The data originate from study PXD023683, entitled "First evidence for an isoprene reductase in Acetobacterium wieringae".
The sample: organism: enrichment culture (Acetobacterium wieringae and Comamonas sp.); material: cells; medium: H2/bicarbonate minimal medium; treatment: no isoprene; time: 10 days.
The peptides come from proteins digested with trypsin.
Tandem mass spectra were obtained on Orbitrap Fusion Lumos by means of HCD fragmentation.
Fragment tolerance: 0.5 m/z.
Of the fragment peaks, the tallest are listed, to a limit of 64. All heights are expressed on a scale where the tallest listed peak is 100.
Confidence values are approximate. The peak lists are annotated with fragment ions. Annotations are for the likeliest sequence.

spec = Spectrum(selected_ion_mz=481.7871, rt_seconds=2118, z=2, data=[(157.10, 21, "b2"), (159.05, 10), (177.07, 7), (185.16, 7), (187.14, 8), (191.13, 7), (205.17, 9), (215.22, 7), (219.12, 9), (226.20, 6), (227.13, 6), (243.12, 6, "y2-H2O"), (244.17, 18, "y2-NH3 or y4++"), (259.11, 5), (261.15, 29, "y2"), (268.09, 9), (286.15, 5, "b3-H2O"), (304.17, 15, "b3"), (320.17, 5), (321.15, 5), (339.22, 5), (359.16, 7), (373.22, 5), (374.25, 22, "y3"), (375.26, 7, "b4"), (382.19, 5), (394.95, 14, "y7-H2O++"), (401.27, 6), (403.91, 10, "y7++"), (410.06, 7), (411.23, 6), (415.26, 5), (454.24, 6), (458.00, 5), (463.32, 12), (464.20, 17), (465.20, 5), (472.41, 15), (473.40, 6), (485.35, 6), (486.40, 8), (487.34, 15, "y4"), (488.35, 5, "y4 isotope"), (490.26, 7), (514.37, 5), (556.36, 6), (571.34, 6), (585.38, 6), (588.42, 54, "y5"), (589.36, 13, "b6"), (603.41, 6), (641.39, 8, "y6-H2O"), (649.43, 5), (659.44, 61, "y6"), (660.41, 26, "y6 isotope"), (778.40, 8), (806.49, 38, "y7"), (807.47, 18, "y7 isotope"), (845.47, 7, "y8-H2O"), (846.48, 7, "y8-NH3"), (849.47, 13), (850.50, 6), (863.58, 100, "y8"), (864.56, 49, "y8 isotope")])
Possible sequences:
* VGFATLLNK [high, 99%]
Chemical formula: C45H75N11O12
Share of listed intensity explained: 65%
Cleavages seen: 7 of 8
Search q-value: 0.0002
Neutral mass: 961.560 Da